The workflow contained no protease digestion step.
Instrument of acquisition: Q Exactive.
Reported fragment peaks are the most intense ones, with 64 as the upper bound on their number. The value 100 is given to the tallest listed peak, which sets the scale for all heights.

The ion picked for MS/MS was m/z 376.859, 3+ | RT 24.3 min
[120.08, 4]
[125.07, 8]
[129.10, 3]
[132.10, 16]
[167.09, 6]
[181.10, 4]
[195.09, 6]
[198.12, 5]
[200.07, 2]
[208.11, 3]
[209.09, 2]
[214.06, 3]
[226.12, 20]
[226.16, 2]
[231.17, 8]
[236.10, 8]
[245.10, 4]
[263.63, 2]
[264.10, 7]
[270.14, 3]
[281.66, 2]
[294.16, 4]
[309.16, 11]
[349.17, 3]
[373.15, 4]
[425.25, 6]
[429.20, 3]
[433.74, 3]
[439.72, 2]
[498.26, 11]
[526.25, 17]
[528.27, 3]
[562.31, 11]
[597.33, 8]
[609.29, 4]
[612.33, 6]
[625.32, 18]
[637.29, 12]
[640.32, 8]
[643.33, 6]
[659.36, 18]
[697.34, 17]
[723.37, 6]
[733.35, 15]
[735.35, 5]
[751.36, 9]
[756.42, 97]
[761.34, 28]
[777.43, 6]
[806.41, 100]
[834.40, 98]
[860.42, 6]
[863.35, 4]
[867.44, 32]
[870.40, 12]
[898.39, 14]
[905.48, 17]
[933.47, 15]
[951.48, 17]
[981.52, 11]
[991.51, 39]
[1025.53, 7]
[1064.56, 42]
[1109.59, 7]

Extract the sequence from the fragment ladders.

The precursor at m/z 376.859 with charge 3+ has a neutral mass of 1127.555 Da.

y series | from C-terminus | start H2O + H+ (19.018):
y1 132.10: +113.08 = L/I
y2 231.17: +99.07 = V
y4 425.25: +194.08 = a gap consistent with G + H
y5 562.31: +137.06 = H
y6 659.36: +97.05 = P
y7 756.42: +97.06 = P
y9 981.52: +225.10 = a gap consistent with P + Q
Last y ion to whole peptide (MH+): 147.04 = M(+15.99)

b series, N-terminal end first, starting from the mass of a proton (1.007):
b2 245.10: +244.09 = a gap consistent with M(+15.99) + P
b3 373.15: +128.05 = Q
b? 761.34: +388.19 = a gap, left open
b? 898.39: +137.05 = H
Gap from the last b ion to MH+ - H2O: 212.16 = a gap consistent with L/I + V

Across the two ladders, b 245.10 to the complement of y 981.52: 97.05 = P
Across the two ladders, b 761.34 to the complement of y 425.25: 57.02 = G

The matched peptide reads M(+15.99)PQPPHGHVL and has a calculated mass of 1127.555 Da. These steps cannot tell L from I.

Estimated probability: 0.99
Ions assigned:
  132.10 y1+
  181.10 b2-CH4SO+
  231.17 y2+
  245.10 b2+
  281.66 y5++
  294.16 internal-GHV
  309.16 b3-CH4SO+
  373.15 b3+
  425.25 y4+
  429.20 internal-PHGH
  526.25 internal-PPHGH
  528.27 internal-PHGHV
  562.31 y5+
  625.32 internal-PPHGHV
  640.32 b6-CH4SO+
  659.36 y6+
  697.34 b7-CH4SO+
  756.42 y7+
  761.34 b7+
  834.40 b8-CH4SO+
  870.40 a8+
  898.39 b8+
  933.47 b9-CH4SO+
  981.52 y9+